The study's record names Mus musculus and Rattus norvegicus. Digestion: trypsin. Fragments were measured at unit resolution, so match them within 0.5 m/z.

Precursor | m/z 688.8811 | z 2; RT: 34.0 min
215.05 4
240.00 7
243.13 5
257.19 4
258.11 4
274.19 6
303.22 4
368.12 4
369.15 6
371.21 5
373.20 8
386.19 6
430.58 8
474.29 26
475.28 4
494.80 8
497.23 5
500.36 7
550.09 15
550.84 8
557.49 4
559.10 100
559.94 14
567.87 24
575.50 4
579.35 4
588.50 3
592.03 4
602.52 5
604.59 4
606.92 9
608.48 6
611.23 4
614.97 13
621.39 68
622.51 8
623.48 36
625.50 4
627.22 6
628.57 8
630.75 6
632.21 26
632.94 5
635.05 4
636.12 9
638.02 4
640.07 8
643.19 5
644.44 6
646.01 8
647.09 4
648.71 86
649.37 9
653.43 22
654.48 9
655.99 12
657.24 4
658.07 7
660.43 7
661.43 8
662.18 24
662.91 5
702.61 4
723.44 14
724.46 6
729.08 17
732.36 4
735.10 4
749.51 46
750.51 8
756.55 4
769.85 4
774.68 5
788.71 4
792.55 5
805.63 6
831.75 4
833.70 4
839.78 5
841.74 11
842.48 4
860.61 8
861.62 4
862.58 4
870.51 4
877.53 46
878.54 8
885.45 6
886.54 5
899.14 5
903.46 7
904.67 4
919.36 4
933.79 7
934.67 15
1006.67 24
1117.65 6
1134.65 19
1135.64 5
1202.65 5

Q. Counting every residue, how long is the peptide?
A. The peptide is 11 residues long.

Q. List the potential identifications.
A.
1. IEQEQKFTVVR, probability 0.99

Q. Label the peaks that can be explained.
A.
274.19,y(2)
373.20,y(3)
474.29,y(4)
621.39,y(5)
749.51,y(6)
877.53,y(7)
1006.67,y(8)
1134.65,y(9)
567.87,y(9)^2+
632.21,y(10)^2+
243.13,b(2)
371.21,b(3)
500.36,b(4)
756.55,b(6)
903.46,b(7)
1202.65,b(10)
257.19,y(2)-NH3
860.61,y(7)-NH3
1117.65,y(9)-NH3
559.10,y(9)-H2O^2+
623.48,y(10)-H2O^2+
611.23,b(5)-NH3
885.45,b(7)-H2O
475.28,y(4) M+1
622.51,y(5) M+1
750.51,y(6) M+1
861.62,y(7)-NH3 M+1
878.54,y(7) M+1
1135.64,y(9) M+1

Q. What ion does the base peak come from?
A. At m/z 559.10: y(9)-H2O^2+, corresponding to the last 9 residues (QEQKFTVVR), charge 2+ after loss of water.

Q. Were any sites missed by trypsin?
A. 1, located after K6.

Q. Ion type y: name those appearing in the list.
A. y2, y3, y4, y5, y6, y7, y8, y9 and y10.